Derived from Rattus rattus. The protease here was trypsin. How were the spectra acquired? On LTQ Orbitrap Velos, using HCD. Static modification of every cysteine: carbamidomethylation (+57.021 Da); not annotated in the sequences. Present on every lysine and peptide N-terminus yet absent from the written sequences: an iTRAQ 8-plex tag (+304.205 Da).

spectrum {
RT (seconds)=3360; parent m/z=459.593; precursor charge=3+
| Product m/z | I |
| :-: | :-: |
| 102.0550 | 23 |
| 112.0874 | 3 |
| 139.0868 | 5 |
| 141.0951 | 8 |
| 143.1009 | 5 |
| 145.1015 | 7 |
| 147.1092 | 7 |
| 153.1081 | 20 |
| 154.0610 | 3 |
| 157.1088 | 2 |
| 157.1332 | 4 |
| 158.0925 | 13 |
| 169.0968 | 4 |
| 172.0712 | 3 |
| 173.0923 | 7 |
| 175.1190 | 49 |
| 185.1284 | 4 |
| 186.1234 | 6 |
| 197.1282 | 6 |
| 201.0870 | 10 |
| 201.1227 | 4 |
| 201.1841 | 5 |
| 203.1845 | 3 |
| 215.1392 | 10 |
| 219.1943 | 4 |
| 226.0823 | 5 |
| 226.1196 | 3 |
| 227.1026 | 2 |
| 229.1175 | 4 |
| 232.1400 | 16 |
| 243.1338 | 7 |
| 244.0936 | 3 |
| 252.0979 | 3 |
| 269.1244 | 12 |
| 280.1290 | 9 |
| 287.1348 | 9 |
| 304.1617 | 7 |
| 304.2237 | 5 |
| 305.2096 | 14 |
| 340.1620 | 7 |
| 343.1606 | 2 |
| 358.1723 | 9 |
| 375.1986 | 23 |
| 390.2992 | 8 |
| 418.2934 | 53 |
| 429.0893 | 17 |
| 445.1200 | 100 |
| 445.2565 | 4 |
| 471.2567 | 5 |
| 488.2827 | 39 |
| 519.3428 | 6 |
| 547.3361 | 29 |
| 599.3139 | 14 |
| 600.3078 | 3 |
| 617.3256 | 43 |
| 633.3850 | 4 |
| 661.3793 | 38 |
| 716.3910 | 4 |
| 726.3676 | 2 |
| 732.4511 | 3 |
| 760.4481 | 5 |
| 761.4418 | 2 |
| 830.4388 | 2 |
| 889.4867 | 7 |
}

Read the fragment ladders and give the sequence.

Neutral precursor mass: 1375.757 Da, from m/z 459.593 at charge 3+.

y ladder (C-terminus first), start = water + proton (19.018):
y1 175.1190: +156.1012 = R
y2 304.1617: +129.0427 = E
y3 375.1986: +71.0369 = A
y4 488.2827: +113.0841 = L/I
y5 617.3256: +129.0429 = E
y6 716.3910: +99.0654 = V
y7 830.4388: +114.0478 = N
Final y -> MH+: 546.33 = a gap that could be E + L/I, or N + Q, after taking off the terminal +304.21

b series read N-terminus first; origin at a proton (1.007):
b1 418.2934: +417.2861 = L/I with the terminal +304.21
b2 547.3361: +129.0427 = E
b3 661.3793: +114.0432 = N
b4 760.4481: +99.0688 = V
b5 889.4867: +129.0386 = E

Assigned peptide LENVELAER, theoretical mass 1375.761 Da. The masses do not tell L from I, so that choice is not read from the ladders.

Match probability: 99%
Ion assignments: 418.2934: b(1), 175.1190: y(1), 617.3256: y(5), 488.2827: y(4), 661.3793: b(3), 547.3361: b(2), 375.1986: y(3), 102.0550: imm E, 305.2096: whole tag, 599.3139: y(5)-H2O, 158.0925: y(1)-NH3, 215.1392: internal EL-CO, 201.0870: internal AE, 287.1348: y(2)-NH3, 358.1723: y(3)-NH3, 390.2992: a(1), 889.4867: b(5), 173.0923: internal AE-CO, 243.1338: internal EL, 304.1617: y(2), 519.3428: a(2), 226.0823: internal EN-H2O, 760.4481: b(4), 471.2567: y(4)-NH3, 185.1284: internal LA, 716.3910: y(6), 201.1227: internal VE-CO, 633.3850: a(3), 157.1332: internal LA-CO, 229.1175: internal VE, 112.0874: imm R-NH3, 600.3078: y(5)-H2O 13C, 244.0936: internal EN, 732.4511: a(4), 830.4388: y(7), 343.1606: internal ENV, 157.1088: y(1)-H2O, 761.4418: b(4) 13C